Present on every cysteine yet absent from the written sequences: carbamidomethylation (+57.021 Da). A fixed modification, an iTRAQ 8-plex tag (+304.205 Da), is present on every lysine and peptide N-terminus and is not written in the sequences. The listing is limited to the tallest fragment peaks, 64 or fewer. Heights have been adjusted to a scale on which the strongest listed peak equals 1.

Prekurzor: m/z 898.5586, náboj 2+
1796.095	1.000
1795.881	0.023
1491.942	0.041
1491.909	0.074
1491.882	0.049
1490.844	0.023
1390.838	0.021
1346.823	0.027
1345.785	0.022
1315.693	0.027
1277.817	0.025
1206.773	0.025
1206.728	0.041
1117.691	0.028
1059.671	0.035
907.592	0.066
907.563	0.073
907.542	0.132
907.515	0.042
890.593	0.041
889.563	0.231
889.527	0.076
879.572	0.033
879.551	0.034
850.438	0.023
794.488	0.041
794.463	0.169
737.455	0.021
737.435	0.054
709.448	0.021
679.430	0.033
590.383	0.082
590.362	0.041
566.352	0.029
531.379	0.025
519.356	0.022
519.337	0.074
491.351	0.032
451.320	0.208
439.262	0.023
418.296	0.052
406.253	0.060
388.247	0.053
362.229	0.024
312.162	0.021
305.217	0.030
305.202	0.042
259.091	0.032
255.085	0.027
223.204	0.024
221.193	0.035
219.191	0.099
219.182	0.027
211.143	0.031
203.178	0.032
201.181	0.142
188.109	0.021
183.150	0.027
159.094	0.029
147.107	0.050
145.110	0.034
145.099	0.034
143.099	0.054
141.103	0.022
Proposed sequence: TLAFGIPIIDK
Est. probability: 99%
Modified residues: only the fixed ones
Molecular formula: C71[13C]14H142N18[15N]2O21
Theoretical neutral mass: 1795.1069 Da
Explained intensity: 28%
Bond coverage: 9 of 10
Stretches of unproven order: P7-I8
Peak assignments: 451.320 y1 | 566.352 y2 | 679.430 y3 | 889.563 y5 | 1059.671 y7 | 1206.728 y8 | 1390.838 y10 | 406.253 b1 | 519.337 b2 | 590.383 b3 | 737.455 b4 | 794.463 b5 | 907.563 b6 | 1117.691 b8 | 1345.785 b10 | 491.351 a2

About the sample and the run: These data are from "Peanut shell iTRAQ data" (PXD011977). Sample origin: Arachis hypogaea. Experimental condition: run type: fraction series; material: shell; extract: high-pH reversed-phase peptide fraction; itraq channels: mixed treatment conditions. Proteolysis: trypsin. MS used: TripleTOF 5600.